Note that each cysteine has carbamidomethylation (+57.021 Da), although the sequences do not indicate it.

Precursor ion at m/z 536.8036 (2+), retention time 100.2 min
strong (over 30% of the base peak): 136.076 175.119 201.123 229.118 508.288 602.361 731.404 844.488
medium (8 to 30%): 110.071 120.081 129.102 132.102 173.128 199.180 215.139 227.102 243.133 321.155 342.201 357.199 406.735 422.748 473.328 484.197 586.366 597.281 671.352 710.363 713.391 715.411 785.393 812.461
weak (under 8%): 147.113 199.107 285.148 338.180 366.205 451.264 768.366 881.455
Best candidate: VELEVAERK
Confidence in the match: 95%
Modified residues: none | Molecular formula: C46H81N13O16 | Mass error: +0.2 ppm | Intensity explained: 53% | Backbone bonds with an ion: 4 of 8 | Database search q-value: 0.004 | Protein match: Golgb1 protein (Golgb1, B2RWW2) | Species: Mus musculus | Measured neutral mass: 1071.593 Da
Peak annotations:
201.12,a(2)
731.40,y(6)
844.49,y(7)
229.12,b(2)
602.36,y(5)
422.75,y(7)^2
129.10,y(1)-H2O
215.14,internal EL-CO
243.13,internal EL
357.20,y(6)-H2O^2
342.20,b(3)
713.39,y(6)-H2O
147.11,y(1)
366.21,y(6)^2
Likely also present: MTHNLLLNYGLYR [z=3] - y(1) 175.12, y(2) 338.18, y(3) 451.26, b(4) 484.20, y(4) 508.29, b(5) 597.28, y(5) 671.35, b(6) 710.36, y(6) 785.39

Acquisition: The sample was taken from Mus musculus. Digestion was done with trypsin. The fragmentation method was HCD, and the measurements were made on Orbitrap Exploris 480.